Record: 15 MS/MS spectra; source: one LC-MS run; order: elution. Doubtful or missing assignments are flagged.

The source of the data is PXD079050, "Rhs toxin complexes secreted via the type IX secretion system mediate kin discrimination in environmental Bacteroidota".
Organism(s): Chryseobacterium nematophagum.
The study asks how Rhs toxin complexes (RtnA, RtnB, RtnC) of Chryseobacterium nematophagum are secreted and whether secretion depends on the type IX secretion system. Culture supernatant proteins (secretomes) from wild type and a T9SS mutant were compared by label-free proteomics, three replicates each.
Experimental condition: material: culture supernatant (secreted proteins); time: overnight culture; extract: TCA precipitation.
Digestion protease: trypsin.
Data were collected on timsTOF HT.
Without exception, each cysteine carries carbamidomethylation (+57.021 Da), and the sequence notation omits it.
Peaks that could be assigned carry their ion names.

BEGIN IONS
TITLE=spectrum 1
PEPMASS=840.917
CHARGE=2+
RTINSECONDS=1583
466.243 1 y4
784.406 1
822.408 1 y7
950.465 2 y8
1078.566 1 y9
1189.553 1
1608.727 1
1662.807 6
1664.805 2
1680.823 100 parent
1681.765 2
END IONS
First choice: N(+0.98)GTITDKQNIEAGYR (moderate, 80%)

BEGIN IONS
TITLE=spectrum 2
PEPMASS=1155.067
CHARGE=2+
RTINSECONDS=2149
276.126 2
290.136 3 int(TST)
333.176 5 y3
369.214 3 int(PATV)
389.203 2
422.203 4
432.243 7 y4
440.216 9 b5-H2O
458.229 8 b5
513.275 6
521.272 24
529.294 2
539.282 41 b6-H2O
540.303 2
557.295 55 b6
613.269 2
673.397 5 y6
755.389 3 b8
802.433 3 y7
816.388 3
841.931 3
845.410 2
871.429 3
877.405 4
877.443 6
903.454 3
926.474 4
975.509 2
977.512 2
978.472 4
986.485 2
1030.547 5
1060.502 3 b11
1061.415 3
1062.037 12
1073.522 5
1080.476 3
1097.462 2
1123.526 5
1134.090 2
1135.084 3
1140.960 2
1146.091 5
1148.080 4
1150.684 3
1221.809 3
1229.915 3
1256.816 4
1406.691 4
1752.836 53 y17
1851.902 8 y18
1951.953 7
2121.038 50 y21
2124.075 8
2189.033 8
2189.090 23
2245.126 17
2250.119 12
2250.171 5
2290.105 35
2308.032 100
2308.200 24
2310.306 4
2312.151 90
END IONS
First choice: TSPATVPTM(+15.99)GTSTSTAEQIVQ(+0.98)GK (very low, 25%)

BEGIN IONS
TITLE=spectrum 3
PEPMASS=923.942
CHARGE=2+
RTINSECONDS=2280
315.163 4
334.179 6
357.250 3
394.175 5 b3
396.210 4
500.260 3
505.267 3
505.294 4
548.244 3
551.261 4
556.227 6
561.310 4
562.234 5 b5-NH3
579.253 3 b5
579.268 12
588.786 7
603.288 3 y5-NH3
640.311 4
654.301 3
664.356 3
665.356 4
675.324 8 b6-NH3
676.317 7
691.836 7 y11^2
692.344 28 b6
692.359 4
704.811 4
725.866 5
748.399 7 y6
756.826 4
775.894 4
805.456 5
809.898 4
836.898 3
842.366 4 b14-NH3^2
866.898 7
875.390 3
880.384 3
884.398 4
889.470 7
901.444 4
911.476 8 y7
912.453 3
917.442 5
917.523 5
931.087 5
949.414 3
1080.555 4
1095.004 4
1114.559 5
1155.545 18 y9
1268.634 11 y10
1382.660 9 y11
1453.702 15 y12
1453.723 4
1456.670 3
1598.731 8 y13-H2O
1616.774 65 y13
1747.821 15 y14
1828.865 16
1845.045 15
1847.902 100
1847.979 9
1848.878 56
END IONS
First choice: VMYANIDQ(+0.98)YKDLNMK (low, 60%)

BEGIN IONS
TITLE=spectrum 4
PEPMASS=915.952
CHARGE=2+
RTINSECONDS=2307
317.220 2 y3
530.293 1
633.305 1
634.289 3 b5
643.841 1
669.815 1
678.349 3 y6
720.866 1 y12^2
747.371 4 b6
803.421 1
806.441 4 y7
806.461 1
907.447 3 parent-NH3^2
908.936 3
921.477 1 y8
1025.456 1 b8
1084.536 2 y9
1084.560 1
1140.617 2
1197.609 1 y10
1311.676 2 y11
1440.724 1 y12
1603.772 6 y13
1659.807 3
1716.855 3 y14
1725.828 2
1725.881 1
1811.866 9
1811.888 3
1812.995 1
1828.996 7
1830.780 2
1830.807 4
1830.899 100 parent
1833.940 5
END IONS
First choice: NLYQ(+0.98)NIYDKETMIGK (high, 95%); or NLYQN(+0.98)IYDKETMIGK (very low, 5%)

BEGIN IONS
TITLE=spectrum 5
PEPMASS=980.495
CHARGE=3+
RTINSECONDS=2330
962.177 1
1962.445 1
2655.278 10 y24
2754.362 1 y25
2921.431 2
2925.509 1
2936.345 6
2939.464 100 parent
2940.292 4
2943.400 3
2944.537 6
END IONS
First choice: GKVPTLQIESEKIN(+0.98)GNAGCNNYFGTVK (very low, 25%); or GKVPTLQ(+0.98)IESEKINGNAGCNNYFGTVK (very low, 5%); or GKVPTLQIESEKINGN(+0.98)AGCNNYFGTVK (very low, 5%); or GKVPTLQIESEKINGNAGCN(+0.98)NYFGTVK (very low, 5%)

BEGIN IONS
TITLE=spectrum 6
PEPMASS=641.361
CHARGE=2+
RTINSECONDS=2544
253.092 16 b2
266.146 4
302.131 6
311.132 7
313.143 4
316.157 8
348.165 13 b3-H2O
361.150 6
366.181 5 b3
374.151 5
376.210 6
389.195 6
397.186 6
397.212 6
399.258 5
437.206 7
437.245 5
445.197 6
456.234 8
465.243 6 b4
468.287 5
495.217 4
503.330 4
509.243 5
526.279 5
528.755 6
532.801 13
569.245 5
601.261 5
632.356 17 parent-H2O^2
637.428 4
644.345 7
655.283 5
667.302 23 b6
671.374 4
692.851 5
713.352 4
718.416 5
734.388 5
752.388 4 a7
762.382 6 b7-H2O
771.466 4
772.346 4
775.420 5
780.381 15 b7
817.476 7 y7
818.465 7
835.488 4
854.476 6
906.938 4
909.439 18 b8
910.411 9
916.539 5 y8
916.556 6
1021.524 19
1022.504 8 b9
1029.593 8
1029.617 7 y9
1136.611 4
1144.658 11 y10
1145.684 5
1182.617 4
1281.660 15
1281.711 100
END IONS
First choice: HN(+0.98)IVSDIELIK (very high, 99%)

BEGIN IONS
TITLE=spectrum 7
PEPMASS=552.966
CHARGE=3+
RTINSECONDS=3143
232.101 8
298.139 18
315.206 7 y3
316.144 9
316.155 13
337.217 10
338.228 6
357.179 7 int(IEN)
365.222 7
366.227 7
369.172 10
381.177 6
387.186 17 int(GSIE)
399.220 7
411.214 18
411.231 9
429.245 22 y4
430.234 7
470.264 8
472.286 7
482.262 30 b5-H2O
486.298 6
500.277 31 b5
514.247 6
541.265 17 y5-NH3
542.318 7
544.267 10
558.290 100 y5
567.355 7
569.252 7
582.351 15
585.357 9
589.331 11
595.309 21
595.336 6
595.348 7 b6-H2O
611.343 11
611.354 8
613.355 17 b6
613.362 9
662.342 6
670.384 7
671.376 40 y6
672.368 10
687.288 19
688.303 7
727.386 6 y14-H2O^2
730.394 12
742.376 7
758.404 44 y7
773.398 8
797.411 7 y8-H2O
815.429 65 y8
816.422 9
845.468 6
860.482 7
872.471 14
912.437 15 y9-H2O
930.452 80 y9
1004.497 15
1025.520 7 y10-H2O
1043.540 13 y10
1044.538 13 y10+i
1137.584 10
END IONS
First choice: AIIDSIIDGSIENAPK picked at isotope +1 (very high, 99%)

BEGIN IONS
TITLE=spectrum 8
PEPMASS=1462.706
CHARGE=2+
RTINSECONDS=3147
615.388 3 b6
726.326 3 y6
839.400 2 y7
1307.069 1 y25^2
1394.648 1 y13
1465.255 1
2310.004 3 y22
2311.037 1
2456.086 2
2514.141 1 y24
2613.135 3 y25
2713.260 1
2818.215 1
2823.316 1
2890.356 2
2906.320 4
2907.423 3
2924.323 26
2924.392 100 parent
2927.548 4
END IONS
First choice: LVVVGFPANNFGGQ(+0.98)EPGSNAEIGSFCQK (very low, 20%); or LVVVGFPAN(+0.98)NFGGQEPGSNAEIGSFCQK (very low, 15%); or LVVVGFPANN(+0.98)FGGQEPGSNAEIGSFCQK (very low, 15%); or LVVVGFPANNFGGQEPGSNAEIGSFCQK picked at isotope +1 (very low, 5%)

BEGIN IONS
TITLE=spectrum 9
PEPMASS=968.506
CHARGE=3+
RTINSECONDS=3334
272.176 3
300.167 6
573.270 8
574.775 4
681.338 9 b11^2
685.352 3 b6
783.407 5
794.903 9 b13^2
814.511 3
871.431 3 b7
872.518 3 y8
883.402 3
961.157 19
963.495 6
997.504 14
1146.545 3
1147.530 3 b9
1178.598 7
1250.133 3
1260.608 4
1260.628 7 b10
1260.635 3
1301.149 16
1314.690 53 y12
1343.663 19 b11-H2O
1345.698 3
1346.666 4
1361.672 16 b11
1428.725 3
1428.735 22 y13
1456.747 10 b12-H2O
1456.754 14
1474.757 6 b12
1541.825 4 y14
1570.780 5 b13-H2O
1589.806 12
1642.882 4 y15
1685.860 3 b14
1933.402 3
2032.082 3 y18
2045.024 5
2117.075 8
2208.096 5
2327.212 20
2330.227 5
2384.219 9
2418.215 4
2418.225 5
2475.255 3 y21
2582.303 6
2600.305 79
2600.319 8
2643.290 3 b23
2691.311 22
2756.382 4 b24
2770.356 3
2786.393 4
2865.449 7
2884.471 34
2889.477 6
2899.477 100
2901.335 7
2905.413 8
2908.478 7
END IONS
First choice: LADKQEWFEITLNPTDENTANLVLK picked at isotope +1 (very high, 99%)

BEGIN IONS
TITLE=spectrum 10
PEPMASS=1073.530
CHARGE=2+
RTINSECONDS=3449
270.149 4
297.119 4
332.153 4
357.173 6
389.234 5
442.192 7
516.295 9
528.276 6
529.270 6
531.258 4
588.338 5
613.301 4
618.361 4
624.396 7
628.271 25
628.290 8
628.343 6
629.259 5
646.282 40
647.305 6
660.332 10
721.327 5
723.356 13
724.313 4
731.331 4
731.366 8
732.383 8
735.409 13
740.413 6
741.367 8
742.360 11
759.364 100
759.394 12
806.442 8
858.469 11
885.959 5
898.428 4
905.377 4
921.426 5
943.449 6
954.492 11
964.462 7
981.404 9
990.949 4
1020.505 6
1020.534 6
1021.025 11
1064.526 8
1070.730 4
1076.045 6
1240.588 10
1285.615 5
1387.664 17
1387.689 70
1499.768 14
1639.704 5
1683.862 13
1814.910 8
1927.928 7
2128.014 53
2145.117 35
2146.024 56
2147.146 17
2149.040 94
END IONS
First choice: no confident match

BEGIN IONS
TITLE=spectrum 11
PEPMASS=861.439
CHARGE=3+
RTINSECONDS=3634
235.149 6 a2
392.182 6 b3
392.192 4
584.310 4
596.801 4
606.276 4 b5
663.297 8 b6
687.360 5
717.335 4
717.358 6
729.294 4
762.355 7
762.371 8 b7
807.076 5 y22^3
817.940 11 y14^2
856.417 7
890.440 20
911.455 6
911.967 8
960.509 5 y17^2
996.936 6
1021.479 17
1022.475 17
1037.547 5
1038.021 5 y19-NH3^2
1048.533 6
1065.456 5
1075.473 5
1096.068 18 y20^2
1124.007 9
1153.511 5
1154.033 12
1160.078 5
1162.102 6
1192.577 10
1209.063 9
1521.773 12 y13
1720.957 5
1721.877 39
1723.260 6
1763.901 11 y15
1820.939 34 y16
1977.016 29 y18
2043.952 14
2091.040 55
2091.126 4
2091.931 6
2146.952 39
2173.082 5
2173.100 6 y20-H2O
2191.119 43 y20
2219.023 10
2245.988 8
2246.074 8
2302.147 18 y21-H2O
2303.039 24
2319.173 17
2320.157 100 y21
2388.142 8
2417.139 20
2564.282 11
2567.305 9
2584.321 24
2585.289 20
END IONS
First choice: YVEVN(+0.98)GVGEINEISDKLFAEVEK (high, 85%)

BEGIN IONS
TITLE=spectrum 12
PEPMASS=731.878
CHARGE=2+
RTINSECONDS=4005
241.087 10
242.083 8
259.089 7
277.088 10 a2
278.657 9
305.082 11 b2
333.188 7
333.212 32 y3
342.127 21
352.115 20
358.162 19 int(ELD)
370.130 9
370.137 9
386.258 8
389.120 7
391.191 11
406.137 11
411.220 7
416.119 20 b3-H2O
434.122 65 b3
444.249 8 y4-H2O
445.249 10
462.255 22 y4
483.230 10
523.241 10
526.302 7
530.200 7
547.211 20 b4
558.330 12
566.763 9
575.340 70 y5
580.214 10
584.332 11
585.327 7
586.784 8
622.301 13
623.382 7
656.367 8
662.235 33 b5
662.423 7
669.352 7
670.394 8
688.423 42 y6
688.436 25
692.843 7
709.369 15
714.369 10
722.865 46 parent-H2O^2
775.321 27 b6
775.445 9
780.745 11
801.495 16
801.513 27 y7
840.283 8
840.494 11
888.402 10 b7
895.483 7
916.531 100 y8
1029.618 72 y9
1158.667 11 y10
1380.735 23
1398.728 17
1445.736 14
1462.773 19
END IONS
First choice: (+27.99)-M(+15.99)EELDLILESVK (high, 85%)

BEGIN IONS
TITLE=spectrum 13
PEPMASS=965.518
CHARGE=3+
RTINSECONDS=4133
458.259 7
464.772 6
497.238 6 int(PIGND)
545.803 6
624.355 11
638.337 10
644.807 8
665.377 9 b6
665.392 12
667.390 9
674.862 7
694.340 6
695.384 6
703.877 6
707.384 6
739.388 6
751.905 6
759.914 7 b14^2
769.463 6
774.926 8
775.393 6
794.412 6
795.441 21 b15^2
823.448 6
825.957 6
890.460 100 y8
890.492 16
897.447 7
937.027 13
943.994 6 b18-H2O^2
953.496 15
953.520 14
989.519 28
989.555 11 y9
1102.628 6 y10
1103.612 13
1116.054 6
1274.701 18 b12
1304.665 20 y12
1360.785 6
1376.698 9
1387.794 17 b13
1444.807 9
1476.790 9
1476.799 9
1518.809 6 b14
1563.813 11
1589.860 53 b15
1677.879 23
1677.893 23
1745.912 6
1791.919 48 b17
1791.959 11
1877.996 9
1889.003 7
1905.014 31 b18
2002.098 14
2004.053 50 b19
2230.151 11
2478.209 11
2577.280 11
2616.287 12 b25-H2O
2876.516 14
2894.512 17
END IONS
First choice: VMHIALPIGNDLLMASDIVPSFGQNLK picked at isotope +1 (low, 45%); or VMHIALPIGNDLLMASDIVPSFGQ(+0.98)NLK (very low, 15%); or VMHIALPIGNDLLMASDIVPSFGQN(+0.98)LK (very low, 15%)

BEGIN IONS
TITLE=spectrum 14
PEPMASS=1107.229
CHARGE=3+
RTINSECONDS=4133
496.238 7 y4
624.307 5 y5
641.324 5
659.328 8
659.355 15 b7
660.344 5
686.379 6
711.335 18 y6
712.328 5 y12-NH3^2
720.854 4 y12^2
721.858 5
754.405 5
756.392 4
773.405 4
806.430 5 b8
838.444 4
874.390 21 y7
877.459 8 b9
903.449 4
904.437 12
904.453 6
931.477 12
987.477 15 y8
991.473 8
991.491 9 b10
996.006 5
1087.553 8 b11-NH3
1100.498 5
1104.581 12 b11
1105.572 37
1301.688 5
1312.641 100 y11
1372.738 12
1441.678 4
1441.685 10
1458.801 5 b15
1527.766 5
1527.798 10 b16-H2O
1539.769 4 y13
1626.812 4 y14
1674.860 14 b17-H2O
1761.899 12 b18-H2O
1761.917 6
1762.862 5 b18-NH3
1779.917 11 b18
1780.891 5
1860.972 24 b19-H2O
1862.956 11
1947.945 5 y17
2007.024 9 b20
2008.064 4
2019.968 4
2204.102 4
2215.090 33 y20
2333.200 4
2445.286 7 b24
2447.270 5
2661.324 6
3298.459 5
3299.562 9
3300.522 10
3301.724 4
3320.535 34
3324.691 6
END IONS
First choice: IGFNAGVFANIPVASSFSVQPEVLYSQYGEK picked at isotope +1 (high, 90%)

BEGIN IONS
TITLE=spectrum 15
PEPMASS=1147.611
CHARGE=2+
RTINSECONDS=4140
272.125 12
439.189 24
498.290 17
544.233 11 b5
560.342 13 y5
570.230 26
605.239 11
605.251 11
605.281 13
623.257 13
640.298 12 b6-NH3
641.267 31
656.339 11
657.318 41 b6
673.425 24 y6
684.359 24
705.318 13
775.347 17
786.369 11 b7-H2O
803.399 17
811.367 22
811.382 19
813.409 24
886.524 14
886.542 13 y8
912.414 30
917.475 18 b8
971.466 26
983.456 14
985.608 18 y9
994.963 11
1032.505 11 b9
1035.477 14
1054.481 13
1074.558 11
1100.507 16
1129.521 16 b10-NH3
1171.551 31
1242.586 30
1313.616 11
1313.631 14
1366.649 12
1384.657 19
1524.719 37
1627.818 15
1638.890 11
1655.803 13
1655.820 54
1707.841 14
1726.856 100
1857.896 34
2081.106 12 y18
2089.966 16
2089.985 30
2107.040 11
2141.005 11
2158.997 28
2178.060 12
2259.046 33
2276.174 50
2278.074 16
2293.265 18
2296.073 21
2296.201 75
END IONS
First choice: NVSN(+0.98)QIFLDNYVNVLNSLVK (low, 45%); or NVSNQ(+0.98)IFLDNYVNVLNSLVK (very low, 35%); or N(+0.98)VSNQIFLDNYVNVLNSLVK (very low, 10%)